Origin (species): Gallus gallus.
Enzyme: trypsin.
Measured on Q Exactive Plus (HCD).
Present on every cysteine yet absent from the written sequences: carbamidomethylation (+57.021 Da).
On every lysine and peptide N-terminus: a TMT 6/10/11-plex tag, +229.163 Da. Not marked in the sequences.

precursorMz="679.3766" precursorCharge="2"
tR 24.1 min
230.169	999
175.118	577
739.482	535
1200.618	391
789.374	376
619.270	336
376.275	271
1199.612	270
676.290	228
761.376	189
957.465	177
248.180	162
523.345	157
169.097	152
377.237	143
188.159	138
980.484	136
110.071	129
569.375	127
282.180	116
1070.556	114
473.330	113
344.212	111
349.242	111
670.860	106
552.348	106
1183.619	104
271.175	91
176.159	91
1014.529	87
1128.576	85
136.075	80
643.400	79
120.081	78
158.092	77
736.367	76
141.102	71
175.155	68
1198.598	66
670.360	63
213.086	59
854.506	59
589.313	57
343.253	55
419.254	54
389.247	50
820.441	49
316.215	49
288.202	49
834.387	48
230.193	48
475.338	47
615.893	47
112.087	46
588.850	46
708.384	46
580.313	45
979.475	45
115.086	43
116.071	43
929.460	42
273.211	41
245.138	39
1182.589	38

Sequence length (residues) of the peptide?
It has 10 residues.

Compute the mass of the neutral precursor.
1356.739 Da, i.e. (m/z − 1.00728) × 2.

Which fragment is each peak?
175.12 = y1 +R | 288.20 = y2 +I | 569.38 = y5 +PAL | 739.48 = y7 +GI | 854.51 = y8 +D | 1014.53 = y9 +C | 344.21 = b1 +N | 619.27 = b3 +CD | 676.29 = b4 +G | 789.37 = b5 +I | 957.47 = b7 +PA | 1070.56 = b8 +L | 158.09 = y1-NH3 | 271.18 = y2-NH3 | 552.35 = y5-NH3 | 316.22 = a1 | 761.38 = a5 | 670.86 = p-NH3++ | 282.18 = IPA internal | 112.09 = imm R-NH3 | 230.17 = tag ion

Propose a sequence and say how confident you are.
- NCDGIPALIR - very strong

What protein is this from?
Armadillo repeat deleted in velocardiofacial syndrome (ARVCF, A0A8V0ZTI6), residues 470 to 479 (shared; other genes: 1).

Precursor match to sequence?
The deviation from the calculated m/z of 679.3766 is 0.0 ppm.

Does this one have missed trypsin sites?
Zero missed sites.

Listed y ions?
y1, y2, y5, y7, y8 and y9.